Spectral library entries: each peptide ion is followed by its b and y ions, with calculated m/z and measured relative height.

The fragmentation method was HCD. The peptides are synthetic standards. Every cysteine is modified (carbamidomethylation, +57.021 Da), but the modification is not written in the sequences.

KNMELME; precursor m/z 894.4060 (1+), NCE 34
148.060 / 8 <y1>
243.145 / 41 <b2>
279.101 / 32 <y2>
374.186 / 100 <b3>
392.185 / 19 <y3>
503.228 / 53 <b4>
616.312 / 66 <b5>
747.353 / 34 <b6>

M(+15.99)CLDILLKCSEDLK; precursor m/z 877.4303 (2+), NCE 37
147.113 / 47 <y1>
260.197 / 57 <y2>
308.073 / 100 <b2>
375.224 / 16 <y3>
421.157 / 49 <b3>
504.266 / 10 <y4>
536.184 / 92 <b4>
591.298 / 30 <y5>
649.268 / 25 <b5>
723.897 / 3 <y12++>
751.329 / 69 <y6>
762.352 / 10 <b6>
879.424 / 68 <y7>
992.508 / 63 <y8>
1105.592 / 58 <y9>
1218.676 / 25 <y10>
1333.703 / 26 <y11>
1446.787 / 5 <y12>

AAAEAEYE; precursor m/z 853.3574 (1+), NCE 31
143.081 / 29 <b2>
148.060 / 17 <y1>
214.119 / 43 <b3>
311.124 / 64 <y2>
343.161 / 100 <b4>
414.198 / 50 <b5>
440.166 / 5 <y3>
511.203 / 5 <y4>
543.241 / 41 <b6>
706.304 / 4 <b7>

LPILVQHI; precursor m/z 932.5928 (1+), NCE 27
211.144 / 22 <b2>
269.161 / 65 <y2>
324.228 / 54 <b3>
397.219 / 58 <y3>
437.312 / 66 <b4>
496.288 / 53 <y4>
536.381 / 52 <b5>
609.372 / 51 <y5>
664.439 / 100 <b6>
722.456 / 15 <y6>
801.498 / 92 <b7>
819.509 / 43 <y7>

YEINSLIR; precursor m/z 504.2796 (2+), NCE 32
175.119 / 10 <y1>
288.203 / 6 <y2>
293.113 / 50 <b2>
401.287 / 5 <y3>
406.197 / 2 <b3>
488.319 / 17 <y4>
602.362 / 55 <y5>
715.446 / 100 <y6>
844.489 / 29 <y7>

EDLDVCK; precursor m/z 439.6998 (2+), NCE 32
147.113 / 19 <y1>
245.077 / 10 <b2>
307.143 / 99 <y2>
317.665 / 4 <y5++>
406.212 / 49 <y3>
521.239 / 100 <y4>
634.323 / 27 <y5>
749.350 / 9 <y6>

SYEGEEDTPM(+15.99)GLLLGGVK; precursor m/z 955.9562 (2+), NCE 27
147.113 / 9 <y1>
251.103 / 27 <b2>
360.224 / 37 <y4>
380.145 / 14 <b3>
473.308 / 14 <y5>
500.797 / 8 <y10++>
566.209 / 8 <b5>
586.392 / 23 <y6>
756.498 / 14 <y8>
766.387 / 8 <y15++>
830.909 / 9 <y16++>
911.326 / 14 <b8>
1000.586 / 100 <y10>
1101.634 / 32 <y11>
1216.661 / 32 <y12>
1345.703 / 27 <y13>
1474.746 / 7 <y14>
1531.767 / 20 <y15>

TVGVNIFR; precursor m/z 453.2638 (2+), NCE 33
175.119 / 17 <y1>
201.123 / 13 <b2>
258.145 / 5 <b3>
322.187 / 3 <y2>
435.271 / 2 <y3>
549.314 / 15 <y4>
648.383 / 5 <y5>
705.404 / 100 <y6>
804.473 / 3 <y7>

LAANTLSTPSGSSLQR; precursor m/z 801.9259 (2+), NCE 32
175.119 / 6 <y1>
185.128 / 16 <b2>
256.166 / 6 <b3>
303.178 / 3 <y2>
370.208 / 4 <b4>
416.220 / 2 <y8++>
471.256 / 11 <b5>
503.294 / 4 <y4>
584.340 / 3 <b6>
590.326 / 3 <y5>
647.347 / 4 <y6>
734.379 / 5 <y7>
831.432 / 100 <y8>
932.480 / 31 <y9>
1019.512 / 83 <y10>
1132.596 / 27 <y11>
1233.643 / 12 <y12>
1347.686 / 5 <y13>
1418.723 / 3 <y14>

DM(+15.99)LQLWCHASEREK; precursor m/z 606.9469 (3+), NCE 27
147.113 / 1 <y1>
263.070 / 53 <b2>
376.154 / 11 <b3>
428.717 / 5 <y7++>
432.257 / 2 <y3>
504.212 / 7 <b4>
508.733 / 13 <y8++>
561.299 / 1 <y4>
601.772 / 37 <y9++>
617.296 / 4 <b5>
648.331 / 7 <y5>
658.314 / 49 <y10++>
719.368 / 8 <y6>
722.344 / 52 <y11++>
778.886 / 100 <y12++>
803.376 / 1 <b6>
856.427 / 6 <y7>
1016.458 / 4 <y8>
1202.537 / 2 <y9>

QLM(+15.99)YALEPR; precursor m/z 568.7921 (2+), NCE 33
175.119 / 42 <y1>
242.150 / 12 <b2>
272.172 / 100 <y2>
389.185 / 7 <b3>
401.214 / 25 <y3>
448.221 / 2 <y7++>
514.298 / 64 <y4>
585.336 / 80 <y5>
748.399 / 94 <y6>
895.434 / 34 <y7>
1008.518 / 3 <y8>

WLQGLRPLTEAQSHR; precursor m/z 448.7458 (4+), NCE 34
156.593 / 5 <y2++>
175.119 / 48 <y1>
200.109 / 9 <y3++>
264.138 / 4 <y4++>
299.656 / 10 <y5++>
300.171 / 11 <b2>
312.178 / 21 <y2>
364.178 / 3 <y6++>
399.210 / 85 <y3>
414.702 / 3 <y7++>
455.585 / 2 <y12+++>
519.770 / 5 <y9++>
527.268 / 44 <y4>
597.821 / 7 <y10++>
598.306 / 47 <y5>
654.363 / 10 <y11++>
682.873 / 100 <y12++>
727.348 / 17 <y6>
746.903 / 40 <y13++>
828.396 / 11 <y7>
851.489 / 2 <b7>
941.480 / 2 <y8>
1038.533 / 10 <y9>